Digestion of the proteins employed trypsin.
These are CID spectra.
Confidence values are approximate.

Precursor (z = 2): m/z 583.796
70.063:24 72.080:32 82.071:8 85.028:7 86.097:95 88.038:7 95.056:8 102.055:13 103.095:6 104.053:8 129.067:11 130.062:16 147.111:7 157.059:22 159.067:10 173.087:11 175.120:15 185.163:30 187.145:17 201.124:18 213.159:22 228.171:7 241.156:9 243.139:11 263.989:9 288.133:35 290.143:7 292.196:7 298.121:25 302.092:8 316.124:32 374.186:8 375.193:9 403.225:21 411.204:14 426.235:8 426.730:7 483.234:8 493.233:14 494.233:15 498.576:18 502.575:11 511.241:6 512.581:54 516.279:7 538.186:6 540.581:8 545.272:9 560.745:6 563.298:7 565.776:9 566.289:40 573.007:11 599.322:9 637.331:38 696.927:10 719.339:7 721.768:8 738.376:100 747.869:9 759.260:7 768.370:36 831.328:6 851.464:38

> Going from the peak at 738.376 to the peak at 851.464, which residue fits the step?
A difference of 113.088 is observed; it matches leucine or isoleucine (L/I), residue mass 113.084.

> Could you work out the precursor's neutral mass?
Neutral mass = 2 × (m/z − 1.00728) = 1165.577 Da.

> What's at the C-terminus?
Arginine [R].

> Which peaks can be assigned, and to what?
y1 +R 175.12
y2 +D 290.14
y3 +L 403.23
y4 +Y 566.29
y5 +A 637.33
y6 +T 738.38
y7 +L 851.46
y7++ 426.24
b2 +EW 316.12
b2-H2O 298.12
b3-H2O 411.20
a1 102.06
a2 288.13
imm. L/I 86.10
imm. D 88.04

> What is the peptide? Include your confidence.
1. EWLTAYLDR (secure, 99%)

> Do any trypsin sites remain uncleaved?
No, none.